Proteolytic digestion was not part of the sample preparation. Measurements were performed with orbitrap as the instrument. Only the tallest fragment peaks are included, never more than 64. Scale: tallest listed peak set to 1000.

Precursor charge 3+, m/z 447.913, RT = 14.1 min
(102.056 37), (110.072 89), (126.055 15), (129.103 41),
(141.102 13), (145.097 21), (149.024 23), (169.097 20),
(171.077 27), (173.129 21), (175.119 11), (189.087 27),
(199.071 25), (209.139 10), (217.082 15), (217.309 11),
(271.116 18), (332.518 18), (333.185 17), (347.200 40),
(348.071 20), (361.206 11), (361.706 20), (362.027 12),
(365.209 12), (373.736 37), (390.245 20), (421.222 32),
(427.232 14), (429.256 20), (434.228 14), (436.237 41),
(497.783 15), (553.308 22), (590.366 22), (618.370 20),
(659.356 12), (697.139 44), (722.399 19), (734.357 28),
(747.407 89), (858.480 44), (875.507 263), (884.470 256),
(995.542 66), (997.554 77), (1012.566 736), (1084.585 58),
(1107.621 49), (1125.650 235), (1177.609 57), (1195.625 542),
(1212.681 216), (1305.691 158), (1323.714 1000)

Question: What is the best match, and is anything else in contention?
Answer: ESIHERTVSRK
Estimated confidence: very strong

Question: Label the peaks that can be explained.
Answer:
  390.245 y3
  590.366 y5
  373.736 y6^2
  875.507 y7
  1012.566 y8
  1125.650 y9
  1212.681 y10
  217.082 b2
  1195.625 b10
  129.103 y1-H2O
  858.480 y7-NH3
  429.256 y7-H2O^2
  995.542 y8-NH3
  497.783 y8-H2O^2
  199.071 b2-H2O
  734.357 b6-H2O
  1177.609 b10-H2O
  102.056 a1
  189.087 a2
  110.072 H immonium

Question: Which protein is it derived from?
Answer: Transmembrane protein 183A (TMEM183A, Q8IXX5), residues 105 to 115.